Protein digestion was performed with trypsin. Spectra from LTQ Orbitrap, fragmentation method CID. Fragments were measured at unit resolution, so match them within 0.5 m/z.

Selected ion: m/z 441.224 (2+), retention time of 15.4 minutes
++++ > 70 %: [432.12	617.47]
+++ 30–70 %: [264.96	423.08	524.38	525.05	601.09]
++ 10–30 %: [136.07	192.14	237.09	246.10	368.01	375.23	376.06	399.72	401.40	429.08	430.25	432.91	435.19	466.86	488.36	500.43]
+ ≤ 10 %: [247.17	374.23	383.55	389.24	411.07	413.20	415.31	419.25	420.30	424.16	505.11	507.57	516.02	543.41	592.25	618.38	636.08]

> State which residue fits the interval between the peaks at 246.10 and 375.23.
The step is 129.13; glutamate (E) has residue mass 129.04 and matches it.

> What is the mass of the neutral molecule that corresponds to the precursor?
In daltons, 880.433, from (m/z − 1.00728) × 2.

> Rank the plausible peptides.
  YTELEAR 98%

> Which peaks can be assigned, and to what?
  237.09 a2
  246.10 y2
  264.96 b2
  375.23 y3
  432.12 prec-H2O++
  488.36 y4
  617.47 y5